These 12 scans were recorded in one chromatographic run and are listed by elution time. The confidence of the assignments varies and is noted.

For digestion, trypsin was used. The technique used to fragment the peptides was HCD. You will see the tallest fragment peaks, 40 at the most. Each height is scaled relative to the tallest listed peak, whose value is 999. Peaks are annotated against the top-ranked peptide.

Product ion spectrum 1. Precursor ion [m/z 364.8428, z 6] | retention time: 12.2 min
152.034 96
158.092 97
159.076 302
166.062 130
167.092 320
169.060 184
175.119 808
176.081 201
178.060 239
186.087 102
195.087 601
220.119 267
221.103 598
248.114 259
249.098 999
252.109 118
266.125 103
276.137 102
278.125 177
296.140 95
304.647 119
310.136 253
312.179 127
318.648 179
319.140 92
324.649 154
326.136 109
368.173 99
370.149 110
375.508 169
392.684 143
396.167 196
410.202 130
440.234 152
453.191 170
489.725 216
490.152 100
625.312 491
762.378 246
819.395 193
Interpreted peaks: y1 at 175.119; y2 at 312.179; y3 at 440.234; y5 at 625.312; y6 at 762.378; y7 at 819.395; y7++ at 410.202; b2 at 266.125; y1-NH3 at 158.092; y4-NH3++ at 276.137; y5-NH3++ at 304.647; b2-H2O at 248.114; b2-NH3 at 249.098; b3-NH3 at 396.167; b4-NH3 at 453.191; internal-GT at 159.076; internal-GH-CO at 167.092; internal-GQ at 186.087; internal-GH at 195.087; internal-GHG at 252.109
Likeliest peptide: QHFGTTGGVTGQGHGHGQQHR
Reliability: good, 90%
Formula: C90H134N36O29
Monoisotopic mass: 2183.0117 Da

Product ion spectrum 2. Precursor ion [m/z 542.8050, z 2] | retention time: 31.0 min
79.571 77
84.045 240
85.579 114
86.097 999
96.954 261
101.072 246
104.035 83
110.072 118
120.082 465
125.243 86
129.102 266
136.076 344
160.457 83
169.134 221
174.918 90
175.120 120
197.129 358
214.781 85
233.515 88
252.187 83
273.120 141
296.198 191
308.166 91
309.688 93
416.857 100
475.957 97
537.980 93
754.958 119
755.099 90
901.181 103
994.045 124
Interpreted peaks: nothing assigned
Likeliest peptide: no peptide assigned

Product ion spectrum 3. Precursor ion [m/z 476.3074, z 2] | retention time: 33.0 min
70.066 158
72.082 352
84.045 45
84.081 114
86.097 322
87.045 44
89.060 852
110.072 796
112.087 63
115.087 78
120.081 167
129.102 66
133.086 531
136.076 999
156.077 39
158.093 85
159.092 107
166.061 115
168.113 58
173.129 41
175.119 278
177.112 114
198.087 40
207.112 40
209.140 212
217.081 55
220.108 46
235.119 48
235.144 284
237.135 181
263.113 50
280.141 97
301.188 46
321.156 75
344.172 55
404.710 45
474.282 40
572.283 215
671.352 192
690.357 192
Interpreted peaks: y1 at 175.119; b3 at 301.188; y1-NH3 at 158.093; imm(K-NH3) at 84.081; imm(L/I) at 86.097; imm(H) at 110.072; imm(R-NH3) at 112.087
Likeliest peptide: KATIILHR
Reliability: tentative, 40%
Not ruled out: KATLLIHR - tentative, 40%
The I/L forms fit the peaks equally well.

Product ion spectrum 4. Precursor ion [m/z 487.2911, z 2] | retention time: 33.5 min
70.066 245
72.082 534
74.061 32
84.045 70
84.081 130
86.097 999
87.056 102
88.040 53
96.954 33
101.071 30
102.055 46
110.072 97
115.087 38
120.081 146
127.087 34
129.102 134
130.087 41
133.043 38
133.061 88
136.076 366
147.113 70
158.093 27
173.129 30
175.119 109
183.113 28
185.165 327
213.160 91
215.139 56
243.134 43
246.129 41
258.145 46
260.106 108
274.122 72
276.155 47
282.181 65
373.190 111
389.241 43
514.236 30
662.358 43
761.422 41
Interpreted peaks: y1 at 147.113; y2 at 276.155; y3 at 389.241; y5 at 662.358; y6 at 761.422; b2 at 213.160; y1-H2O at 129.102; y1-NH3 at 130.087; y2-H2O at 258.145; a2 at 185.165; internal-IE-CO at 215.139; internal-IE at 243.134; internal-C(cam)L-CO at 246.129; internal-VC(cam) at 260.106; internal-C(cam)L at 274.122; internal-LVC(cam) at 373.190; imm(V) at 72.082; imm(E-H2O) at 84.045; imm(K-NH3) at 84.081; imm(L/I) at 86.097; imm(E) at 102.055; imm(C(cam)) at 133.043
Likeliest peptide: VLVC(cam)LIEK
Reliability: fair, 80%
Not ruled out: VIVC(cam)LIEK - speculative, 15%
The I/L forms fit the peaks equally well.

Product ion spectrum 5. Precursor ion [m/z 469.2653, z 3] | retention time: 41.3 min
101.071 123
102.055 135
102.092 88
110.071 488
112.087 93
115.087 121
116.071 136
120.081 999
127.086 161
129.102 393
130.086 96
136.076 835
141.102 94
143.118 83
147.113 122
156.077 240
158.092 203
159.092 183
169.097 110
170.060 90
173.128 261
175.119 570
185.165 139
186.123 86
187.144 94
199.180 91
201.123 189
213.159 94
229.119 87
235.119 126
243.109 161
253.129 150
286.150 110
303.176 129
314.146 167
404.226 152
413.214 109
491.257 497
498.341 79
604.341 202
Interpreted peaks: y1 at 175.119; y3 at 303.176; y4 at 404.226; y5 at 491.257; y6 at 604.341; b4 at 413.214; y1-NH3 at 158.092; y3-NH3 at 286.150; a2 at 186.123; internal-NQA at 314.146; imm(Q) at 101.071; imm(R-NH3) at 112.087; imm(Y) at 136.076
Likeliest peptide: VNQAIYLISTGAR
Reliability: firm, 99%
Formula: C62H104N18O19
Monoisotopic mass: 1404.7725 Da

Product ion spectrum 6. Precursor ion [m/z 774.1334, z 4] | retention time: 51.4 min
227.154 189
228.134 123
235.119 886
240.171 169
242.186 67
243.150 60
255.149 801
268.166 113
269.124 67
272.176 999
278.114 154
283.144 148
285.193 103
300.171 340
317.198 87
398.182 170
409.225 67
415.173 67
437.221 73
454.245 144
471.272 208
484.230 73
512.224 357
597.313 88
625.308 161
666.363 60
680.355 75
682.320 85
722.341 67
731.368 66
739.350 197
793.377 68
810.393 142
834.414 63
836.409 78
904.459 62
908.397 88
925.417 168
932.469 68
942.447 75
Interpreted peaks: nothing assigned
Likeliest peptide: not identified

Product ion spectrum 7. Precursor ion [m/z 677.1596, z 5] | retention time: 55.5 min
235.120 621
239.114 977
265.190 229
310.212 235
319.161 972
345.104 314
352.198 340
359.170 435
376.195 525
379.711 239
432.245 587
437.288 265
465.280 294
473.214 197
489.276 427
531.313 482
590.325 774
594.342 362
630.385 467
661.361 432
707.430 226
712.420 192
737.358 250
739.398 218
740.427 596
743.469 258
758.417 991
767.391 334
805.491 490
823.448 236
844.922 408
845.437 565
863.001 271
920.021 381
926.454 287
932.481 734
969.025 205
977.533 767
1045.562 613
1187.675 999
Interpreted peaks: nothing assigned
Likeliest peptide: no reliable match

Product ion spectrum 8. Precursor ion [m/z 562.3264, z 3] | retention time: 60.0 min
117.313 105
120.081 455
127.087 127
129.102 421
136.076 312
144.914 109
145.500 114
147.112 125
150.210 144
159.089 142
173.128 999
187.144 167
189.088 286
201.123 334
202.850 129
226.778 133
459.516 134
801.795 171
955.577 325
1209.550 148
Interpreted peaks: nothing assigned
Likeliest peptide: not identified

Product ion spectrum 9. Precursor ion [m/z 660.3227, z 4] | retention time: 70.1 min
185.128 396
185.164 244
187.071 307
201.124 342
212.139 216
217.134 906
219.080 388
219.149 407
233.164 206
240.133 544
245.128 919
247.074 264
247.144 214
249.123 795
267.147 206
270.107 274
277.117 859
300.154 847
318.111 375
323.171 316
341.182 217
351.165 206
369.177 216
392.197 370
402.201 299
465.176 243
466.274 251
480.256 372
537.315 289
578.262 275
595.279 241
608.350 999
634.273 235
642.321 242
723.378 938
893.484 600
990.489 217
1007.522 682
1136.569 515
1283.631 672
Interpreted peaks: nothing assigned
Likeliest peptide: unidentified

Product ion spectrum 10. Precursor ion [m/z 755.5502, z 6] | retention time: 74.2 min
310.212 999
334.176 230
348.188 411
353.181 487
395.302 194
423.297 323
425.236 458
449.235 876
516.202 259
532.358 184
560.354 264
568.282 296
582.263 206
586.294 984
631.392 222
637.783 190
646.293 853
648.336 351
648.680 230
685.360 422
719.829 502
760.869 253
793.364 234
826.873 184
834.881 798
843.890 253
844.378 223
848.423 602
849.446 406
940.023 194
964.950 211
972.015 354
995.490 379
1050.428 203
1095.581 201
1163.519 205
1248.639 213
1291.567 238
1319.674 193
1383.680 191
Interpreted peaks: y4 at 348.188; y5 at 449.235; y6 at 586.294; y7 at 685.360; y8 at 848.423; y9 at 995.490; y13 at 1383.680; y14++ at 760.869; y18++ at 972.015; y18+++ at 648.336; b5 at 516.202; b9 at 1050.428; b10 at 1163.519; b10++ at 582.263; b11 at 1291.567; b11++ at 646.293; b12++ at 719.829; b13++ at 793.364; b14++ at 843.890; b16++ at 964.950; y6-H2O at 568.282; y7-H2O++ at 334.176; y12-CH4SO at 1248.639; y13-CH4SO at 1319.674; b11-NH3++ at 637.783; b14-H2O++ at 834.881; internal-LPV at 310.212; internal-LPVL at 423.297; internal-PVLLH at 560.354; internal-PVLLHA at 631.392
Likeliest peptide: DGQNTPHYHLQFFTLEPNSVFLPVLLHAAM(ox)VFYVHTGSGK
Reliability: good, 90%
Formula: C211H307N53O57S
Monoisotopic mass: 4527.2474 Da

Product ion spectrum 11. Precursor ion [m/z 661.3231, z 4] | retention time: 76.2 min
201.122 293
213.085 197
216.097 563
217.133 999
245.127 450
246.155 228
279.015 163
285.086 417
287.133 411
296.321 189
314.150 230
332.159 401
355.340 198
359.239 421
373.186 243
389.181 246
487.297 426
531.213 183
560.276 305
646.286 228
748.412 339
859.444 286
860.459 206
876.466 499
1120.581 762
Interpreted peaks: y2 at 246.155; y3 at 359.239; y4 at 487.297; y6 at 748.412; y7 at 876.466; y9 at 1120.581; b2 at 216.097; b3 at 287.133; b6 at 646.286; y7-NH3 at 859.444; b5-H2O at 531.213; internal-SL at 201.122; internal-DP at 213.085; internal-PF-CO at 217.133; internal-PF at 245.127; internal-PFS-H2O at 314.150; internal-PFS at 332.159; internal-PFQ at 373.186
Likeliest peptide: TNAFDPFSLDLWDPFQNFQLAR
Reliability: good, 90%
Formula: C124H172N30O35
Monoisotopic mass: 2641.2601 Da

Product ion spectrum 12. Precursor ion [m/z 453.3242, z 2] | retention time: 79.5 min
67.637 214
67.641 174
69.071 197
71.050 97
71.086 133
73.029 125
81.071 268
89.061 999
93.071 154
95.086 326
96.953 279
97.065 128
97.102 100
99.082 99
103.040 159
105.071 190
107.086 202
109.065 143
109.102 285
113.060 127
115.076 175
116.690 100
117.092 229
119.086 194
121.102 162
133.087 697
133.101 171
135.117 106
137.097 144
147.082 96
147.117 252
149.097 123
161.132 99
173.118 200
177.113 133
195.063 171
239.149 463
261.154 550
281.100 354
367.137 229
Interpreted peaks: nothing assigned
Likeliest peptide: none found